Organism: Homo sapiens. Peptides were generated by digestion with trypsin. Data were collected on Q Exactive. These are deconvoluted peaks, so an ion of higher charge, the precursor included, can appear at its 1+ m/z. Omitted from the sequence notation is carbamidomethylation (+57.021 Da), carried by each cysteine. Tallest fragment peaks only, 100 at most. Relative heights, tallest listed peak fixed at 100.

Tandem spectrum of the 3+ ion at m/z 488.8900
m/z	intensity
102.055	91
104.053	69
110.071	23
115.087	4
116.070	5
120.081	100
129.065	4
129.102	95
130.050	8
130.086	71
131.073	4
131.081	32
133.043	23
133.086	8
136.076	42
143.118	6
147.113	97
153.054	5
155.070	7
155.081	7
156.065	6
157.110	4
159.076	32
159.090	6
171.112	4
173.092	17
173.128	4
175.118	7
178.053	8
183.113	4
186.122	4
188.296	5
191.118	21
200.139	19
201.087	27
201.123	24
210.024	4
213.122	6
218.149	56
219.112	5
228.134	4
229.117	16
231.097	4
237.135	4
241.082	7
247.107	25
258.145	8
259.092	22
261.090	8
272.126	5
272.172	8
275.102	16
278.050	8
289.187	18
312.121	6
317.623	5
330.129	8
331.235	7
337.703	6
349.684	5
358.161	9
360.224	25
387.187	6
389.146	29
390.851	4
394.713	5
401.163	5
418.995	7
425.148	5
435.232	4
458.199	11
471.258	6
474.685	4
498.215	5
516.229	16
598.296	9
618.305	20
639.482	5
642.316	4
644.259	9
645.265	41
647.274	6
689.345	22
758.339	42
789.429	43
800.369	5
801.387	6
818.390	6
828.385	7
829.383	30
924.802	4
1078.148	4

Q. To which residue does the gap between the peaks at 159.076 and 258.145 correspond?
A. The observed gap, 99.069, agrees with the residue mass of valine (V), 99.068.

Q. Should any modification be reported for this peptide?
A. No, none.

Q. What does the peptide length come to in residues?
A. Residue count: 14.

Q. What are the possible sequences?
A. {"SAVEEMEAEEAAAK": "very high, 99%"}

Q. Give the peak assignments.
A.
m/z 102.055: Imm-E
m/z 104.053: Imm-M
m/z 129.102: y1-18
m/z 130.086: y1-17
m/z 131.081: a2
m/z 147.113: y1
m/z 159.076: b2
m/z 200.139: y2-18
m/z 201.123: y2-17
m/z 218.149: y2
m/z 258.145: b3
m/z 272.126: EAA internal
m/z 289.187: y3
m/z 312.121: EAE-18 internal
m/z 330.129: EAE internal
m/z 358.161: VEE internal
m/z 360.224: y4
m/z 387.187: b4
m/z 471.258: y5-18
m/z 498.215: b5-18
m/z 516.229: b5
m/z 618.305: y6
m/z 647.274: b6
m/z 689.345: y7
m/z 818.390: y8

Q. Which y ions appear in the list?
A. y1, y2, y3, y4, y6, y7 and y8.

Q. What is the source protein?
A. Dickkopf-related protein 3 (DKK3, Q9UBP4), residues 67 to 80.